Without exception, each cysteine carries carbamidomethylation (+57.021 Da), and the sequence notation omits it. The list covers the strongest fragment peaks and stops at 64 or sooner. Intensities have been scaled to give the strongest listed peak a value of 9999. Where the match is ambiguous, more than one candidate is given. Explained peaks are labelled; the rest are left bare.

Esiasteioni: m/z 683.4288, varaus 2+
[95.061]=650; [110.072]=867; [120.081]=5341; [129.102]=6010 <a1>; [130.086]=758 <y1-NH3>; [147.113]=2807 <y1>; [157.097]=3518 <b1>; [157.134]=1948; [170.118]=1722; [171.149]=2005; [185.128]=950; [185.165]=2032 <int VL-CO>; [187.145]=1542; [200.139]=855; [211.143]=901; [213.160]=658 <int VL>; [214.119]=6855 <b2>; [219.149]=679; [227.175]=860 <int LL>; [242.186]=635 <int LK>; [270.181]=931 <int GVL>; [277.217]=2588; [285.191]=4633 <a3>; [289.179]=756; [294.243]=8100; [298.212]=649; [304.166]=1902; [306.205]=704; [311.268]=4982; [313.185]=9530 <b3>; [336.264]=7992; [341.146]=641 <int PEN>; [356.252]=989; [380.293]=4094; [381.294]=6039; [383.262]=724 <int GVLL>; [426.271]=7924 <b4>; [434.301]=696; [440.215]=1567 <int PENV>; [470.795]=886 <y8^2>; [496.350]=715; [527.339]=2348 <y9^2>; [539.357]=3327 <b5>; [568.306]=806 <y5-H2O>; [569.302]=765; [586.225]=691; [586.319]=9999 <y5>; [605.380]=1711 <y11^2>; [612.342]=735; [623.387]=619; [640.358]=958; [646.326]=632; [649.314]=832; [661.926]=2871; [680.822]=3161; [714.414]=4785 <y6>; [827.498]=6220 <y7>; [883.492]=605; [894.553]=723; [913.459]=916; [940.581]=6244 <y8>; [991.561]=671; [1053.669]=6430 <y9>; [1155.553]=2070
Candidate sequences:
1. (carb)-LGVLLLKPENVK	almost certain, 99%
Theoretical neutral mass: 1364.8391 Da
Intensity explained: 56%
Bond coverage: 8 of 11
Protein: RecQ-mediated genome instability protein 1 (RMI1, Q9H9A7)

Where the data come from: Sample: Homo sapiens. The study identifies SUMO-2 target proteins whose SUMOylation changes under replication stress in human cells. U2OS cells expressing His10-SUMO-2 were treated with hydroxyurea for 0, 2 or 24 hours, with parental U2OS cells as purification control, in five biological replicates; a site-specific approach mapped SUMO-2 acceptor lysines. The sample: strain: U2OS; treatment: hydroxyurea; time: 24 h; extract: His10-SUMO-2 conjugate purification (denaturing). Digestion enzyme: trypsin. Fragmentation | HCD.